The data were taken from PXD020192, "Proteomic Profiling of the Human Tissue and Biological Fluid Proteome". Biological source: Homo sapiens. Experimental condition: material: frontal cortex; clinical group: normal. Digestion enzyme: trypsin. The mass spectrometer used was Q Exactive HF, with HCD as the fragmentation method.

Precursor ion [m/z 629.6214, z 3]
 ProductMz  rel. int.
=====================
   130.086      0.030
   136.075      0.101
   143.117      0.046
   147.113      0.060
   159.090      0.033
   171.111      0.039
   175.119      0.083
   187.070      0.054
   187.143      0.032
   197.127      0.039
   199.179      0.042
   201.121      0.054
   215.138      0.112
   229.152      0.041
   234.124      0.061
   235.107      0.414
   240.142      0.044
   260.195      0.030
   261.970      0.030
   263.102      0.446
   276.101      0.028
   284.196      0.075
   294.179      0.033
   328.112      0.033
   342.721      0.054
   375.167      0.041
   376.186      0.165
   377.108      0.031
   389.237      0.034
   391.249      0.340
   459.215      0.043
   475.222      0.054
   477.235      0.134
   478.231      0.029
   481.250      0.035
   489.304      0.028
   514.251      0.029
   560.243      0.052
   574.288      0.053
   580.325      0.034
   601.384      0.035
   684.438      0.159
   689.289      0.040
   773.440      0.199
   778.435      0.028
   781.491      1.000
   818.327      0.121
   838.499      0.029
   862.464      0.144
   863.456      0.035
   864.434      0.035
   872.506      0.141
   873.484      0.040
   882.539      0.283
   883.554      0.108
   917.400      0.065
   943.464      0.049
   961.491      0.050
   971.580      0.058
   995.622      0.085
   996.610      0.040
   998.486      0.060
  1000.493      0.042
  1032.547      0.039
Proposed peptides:
1) TC(cam)DISFSDPDDLLNFK, probability 90%
Precursor error: +1.0 ppm | Explained intensity: 5% | Backbone bonds with an ion: 5 of 15 | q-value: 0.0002 | Protein: NEDD8-conjugating enzyme Ubc12 (UBE2M, P61081) | Location: 46-61 | Taxon: Homo sapiens | Observed mass: 1885.842 Da | Order not shown by the fragments: T1-D3, I4-D8, D10-N14
Fragment matches:
147.113 y1 +K
294.179 y2 +F
864.434 y7
961.491 y8 +P
481.250 y8++
377.108 b3 +TC(cam)D
130.086 y1-NH3
943.464 y8-H2O
Likely interfering peptide: DFLTPPLLSVR (2+), giving y1 175.119, b2 263.102, b3 376.186, y6 684.438, y7 781.491, y8 882.539, y9 995.622